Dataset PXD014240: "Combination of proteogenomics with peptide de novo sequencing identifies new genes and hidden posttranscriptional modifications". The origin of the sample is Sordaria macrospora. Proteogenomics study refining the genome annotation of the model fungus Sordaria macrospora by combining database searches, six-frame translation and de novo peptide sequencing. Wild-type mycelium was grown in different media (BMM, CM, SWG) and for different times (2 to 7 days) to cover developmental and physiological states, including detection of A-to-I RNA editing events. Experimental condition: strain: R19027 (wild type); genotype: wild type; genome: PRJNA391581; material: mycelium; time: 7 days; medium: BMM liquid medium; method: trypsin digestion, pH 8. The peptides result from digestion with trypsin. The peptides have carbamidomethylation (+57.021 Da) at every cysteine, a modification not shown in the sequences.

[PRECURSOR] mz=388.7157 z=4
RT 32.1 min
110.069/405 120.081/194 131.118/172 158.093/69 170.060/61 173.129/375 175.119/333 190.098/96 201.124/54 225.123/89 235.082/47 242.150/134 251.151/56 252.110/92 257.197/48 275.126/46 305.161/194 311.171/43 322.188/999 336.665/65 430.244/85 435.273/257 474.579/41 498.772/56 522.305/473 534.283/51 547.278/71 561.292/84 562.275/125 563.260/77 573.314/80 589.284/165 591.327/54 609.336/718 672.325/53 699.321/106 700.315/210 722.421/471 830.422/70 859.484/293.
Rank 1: IQSINHHLSSIFR - high, 99%
PTMs: none
Formula: C69H110N22O19
Calculated monoisotopic mass: 1550.8318 Da
Mass error: +1.2 ppm
Share of listed intensity explained: 73%
Cleavages seen: 9 of 12
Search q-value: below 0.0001
Species: Sordaria macrospora
Observed mass: 1550.834 Da
Assigned peaks: 175.12 -> y_1, 322.19 -> y_2, 435.27 -> y_3, 522.31 -> y_4, 609.34 -> y_5, 722.42 -> y_6, 859.48 -> y_7, 430.24 -> y_7(2+), 498.77 -> y_8(2+), 242.15 -> b_2, 830.42 -> b_7, 158.09 -> y_1-17, 305.16 -> y_2-17, 591.33 -> y_5-18, 547.28 -> y_9-17(2+), 225.12 -> b_2-17, 311.17 -> b_3-18, 173.13 -> internal SI-28, 201.12 -> internal SI, 251.15 -> internal HL, 252.11 -> internal NH, 275.13 -> internal HH, 120.08 -> F immonium